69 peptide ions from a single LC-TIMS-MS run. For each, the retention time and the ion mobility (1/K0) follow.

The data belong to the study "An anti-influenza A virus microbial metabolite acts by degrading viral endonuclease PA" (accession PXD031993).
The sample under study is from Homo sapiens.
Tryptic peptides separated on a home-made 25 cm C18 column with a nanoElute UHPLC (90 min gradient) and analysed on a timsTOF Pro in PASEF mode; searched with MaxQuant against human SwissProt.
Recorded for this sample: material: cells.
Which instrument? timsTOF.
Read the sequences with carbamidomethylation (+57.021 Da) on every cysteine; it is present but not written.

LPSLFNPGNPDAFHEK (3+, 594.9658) RT 53.5 min; 1/K0 = 0.887
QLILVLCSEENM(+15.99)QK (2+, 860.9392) RT 54.0 min; 1/K0 = 1.091
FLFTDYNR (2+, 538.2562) RT 47.3 min; 1/K0 = 0.862
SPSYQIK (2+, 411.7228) RT 12.5 min; 1/K0 = 0.779
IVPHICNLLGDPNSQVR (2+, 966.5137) RT 49.9 min; 1/K0 = 1.160
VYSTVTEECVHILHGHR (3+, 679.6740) RT 25.2 min; 1/K0 = 0.935
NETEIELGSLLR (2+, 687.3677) RT 63.3 min; 1/K0 = 0.972
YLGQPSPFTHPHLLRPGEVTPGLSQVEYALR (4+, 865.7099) RT 63.7 min; 1/K0 = 1.020
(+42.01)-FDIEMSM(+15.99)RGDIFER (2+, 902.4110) RT 69.3 min; 1/K0 = 1.108
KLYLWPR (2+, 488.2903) RT 39.5 min; 1/K0 = 0.862
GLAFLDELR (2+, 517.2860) RT 67.8 min; 1/K0 = 0.867
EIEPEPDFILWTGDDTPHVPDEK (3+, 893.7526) RT 73.3 min; 1/K0 = 0.995
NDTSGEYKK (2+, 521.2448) RT 2.3 min; 1/K0 = 0.847
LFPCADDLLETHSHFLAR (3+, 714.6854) RT 61.0 min; 1/K0 = 0.977
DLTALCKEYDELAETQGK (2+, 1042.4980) RT 61.6 min; 1/K0 = 1.197
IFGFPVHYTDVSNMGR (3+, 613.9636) RT 61.3 min; 1/K0 = 0.839
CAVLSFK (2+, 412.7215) RT 32.1 min; 1/K0 = 0.765
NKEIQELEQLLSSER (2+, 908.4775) RT 67.8 min; 1/K0 = 1.139
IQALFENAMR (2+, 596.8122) RT 47.4 min; 1/K0 = 0.917
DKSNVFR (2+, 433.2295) RT 8.6 min; 1/K0 = 0.785
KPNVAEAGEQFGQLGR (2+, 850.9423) RT 30.4 min; 1/K0 = 1.077
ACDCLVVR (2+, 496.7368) RT 19.9 min; 1/K0 = 0.845
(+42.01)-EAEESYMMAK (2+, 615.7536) RT 32.3 min; 1/K0 = 0.932
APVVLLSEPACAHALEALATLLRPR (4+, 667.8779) RT 86.8 min; 1/K0 = 0.937
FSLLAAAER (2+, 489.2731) RT 48.8 min; 1/K0 = 0.846
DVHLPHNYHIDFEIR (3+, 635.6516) RT 48.6 min; 1/K0 = 0.904
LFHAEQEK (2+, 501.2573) RT 8.0 min; 1/K0 = 0.887
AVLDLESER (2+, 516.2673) RT 31.2 min; 1/K0 = 0.876
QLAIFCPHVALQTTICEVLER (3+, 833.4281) RT 82.5 min; 1/K0 = 0.974
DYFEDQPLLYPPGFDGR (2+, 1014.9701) RT 76.1 min; 1/K0 = 1.177
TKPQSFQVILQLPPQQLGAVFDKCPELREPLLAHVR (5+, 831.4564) RT 78.0 min; 1/K0 = 1.029
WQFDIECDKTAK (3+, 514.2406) RT 39.6 min; 1/K0 = 0.820
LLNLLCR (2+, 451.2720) RT 48.7 min; 1/K0 = 0.807
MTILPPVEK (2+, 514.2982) RT 43.6 min; 1/K0 = 0.845
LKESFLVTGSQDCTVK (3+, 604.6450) RT 33.3 min; 1/K0 = 0.852
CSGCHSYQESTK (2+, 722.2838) RT 6.6 min; 1/K0 = 0.994
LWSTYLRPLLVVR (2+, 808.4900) RT 73.3 min; 1/K0 = 1.119
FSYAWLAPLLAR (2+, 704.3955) RT 86.0 min; 1/K0 = 1.014
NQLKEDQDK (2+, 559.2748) RT 5.6 min; 1/K0 = 0.882
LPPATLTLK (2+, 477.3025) RT 41.2 min; 1/K0 = 0.835
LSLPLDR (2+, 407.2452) RT 38.0 min; 1/K0 = 0.770
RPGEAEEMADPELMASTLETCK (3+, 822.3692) RT 53.4 min; 1/K0 = 0.943
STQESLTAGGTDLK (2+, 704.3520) RT 21.3 min; 1/K0 = 0.986
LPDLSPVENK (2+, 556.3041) RT 35.2 min; 1/K0 = 0.884
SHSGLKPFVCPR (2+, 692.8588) RT 17.1 min; 1/K0 = 0.991
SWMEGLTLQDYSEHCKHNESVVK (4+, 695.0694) RT 43.7 min; 1/K0 = 0.962
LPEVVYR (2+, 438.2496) RT 30.4 min; 1/K0 = 0.800
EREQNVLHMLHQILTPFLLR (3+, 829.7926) RT 84.9 min; 1/K0 = 1.032
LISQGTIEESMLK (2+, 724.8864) RT 48.6 min; 1/K0 = 1.039
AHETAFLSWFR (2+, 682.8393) RT 64.0 min; 1/K0 = 0.987
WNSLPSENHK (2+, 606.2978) RT 13.6 min; 1/K0 = 0.904
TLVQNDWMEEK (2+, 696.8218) RT 40.6 min; 1/K0 = 0.989
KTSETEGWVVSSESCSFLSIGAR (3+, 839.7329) RT 61.7 min; 1/K0 = 0.954
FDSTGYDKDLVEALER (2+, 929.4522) RT 59.0 min; 1/K0 = 1.130
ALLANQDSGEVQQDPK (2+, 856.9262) RT 21.1 min; 1/K0 = 1.076
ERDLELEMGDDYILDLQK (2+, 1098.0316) RT 67.4 min; 1/K0 = 1.251
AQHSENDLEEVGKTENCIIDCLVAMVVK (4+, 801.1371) RT 89.2 min; 1/K0 = 0.885
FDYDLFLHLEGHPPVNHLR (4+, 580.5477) RT 62.3 min; 1/K0 = 0.895
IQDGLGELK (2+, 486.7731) RT 28.2 min; 1/K0 = 0.845
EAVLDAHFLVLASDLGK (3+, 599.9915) RT 76.9 min; 1/K0 = 0.880
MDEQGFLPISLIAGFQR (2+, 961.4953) RT 88.9 min; 1/K0 = 1.154
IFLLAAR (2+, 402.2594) RT 50.2 min; 1/K0 = 0.773
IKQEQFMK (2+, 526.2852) RT 11.7 min; 1/K0 = 0.890
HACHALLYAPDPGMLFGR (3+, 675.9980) RT 61.9 min; 1/K0 = 0.960
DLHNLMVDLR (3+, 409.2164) RT 55.4 min; 1/K0 = 0.766
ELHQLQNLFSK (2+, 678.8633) RT 43.3 min; 1/K0 = 1.005
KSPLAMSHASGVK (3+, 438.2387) RT 9.0 min; 1/K0 = 0.797
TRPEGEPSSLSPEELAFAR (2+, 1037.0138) RT 47.5 min; 1/K0 = 1.197
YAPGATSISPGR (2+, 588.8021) RT 18.6 min; 1/K0 = 0.915